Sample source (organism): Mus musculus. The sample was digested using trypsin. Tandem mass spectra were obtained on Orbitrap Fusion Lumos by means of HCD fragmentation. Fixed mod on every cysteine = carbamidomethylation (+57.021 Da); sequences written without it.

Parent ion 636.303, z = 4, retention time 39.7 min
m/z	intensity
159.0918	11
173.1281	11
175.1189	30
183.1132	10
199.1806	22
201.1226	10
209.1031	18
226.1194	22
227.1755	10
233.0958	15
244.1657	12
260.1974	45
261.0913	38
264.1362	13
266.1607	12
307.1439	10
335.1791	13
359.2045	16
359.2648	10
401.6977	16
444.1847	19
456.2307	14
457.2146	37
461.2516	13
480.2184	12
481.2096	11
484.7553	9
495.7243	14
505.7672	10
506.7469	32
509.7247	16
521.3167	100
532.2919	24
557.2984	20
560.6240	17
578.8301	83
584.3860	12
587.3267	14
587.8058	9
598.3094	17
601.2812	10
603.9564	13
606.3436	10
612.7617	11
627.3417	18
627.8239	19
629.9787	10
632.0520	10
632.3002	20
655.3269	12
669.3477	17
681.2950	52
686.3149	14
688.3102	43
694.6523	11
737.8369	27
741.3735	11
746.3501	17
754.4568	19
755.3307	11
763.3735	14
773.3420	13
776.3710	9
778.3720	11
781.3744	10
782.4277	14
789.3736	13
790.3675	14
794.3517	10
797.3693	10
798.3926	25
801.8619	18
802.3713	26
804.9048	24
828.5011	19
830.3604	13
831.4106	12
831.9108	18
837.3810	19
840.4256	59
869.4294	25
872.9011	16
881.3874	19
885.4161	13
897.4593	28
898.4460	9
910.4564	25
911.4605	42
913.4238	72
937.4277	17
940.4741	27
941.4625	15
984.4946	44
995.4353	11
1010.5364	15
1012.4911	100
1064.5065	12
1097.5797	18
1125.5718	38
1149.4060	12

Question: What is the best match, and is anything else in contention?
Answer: HKEENNEHLDDLQAAEHAWQK
ID confidence: 90%

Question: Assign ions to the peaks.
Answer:
159.0918	immonium W
266.1607	b2
335.1791	y5 2+
461.2516	y3
481.2096	internal-HLDD
509.7247	b8 2+
532.2919	y4
632.0520	precursor-NH3 4+
632.3002	precursor-NH3 4+ M+1
669.3477	y5
681.2950	b11 2+
694.6523	b18 3+
737.8369	b12 2+
781.3744	y6-NH3
798.3926	y6
801.8619	b13 2+
802.3713	y20 3+
831.4106	y14 2+
831.9108	y14 2+ M+1
837.3810	b14 2+
869.4294	y7
872.9011	b15 2+
881.3874	b7
937.4277	b16 2+
940.4741	y8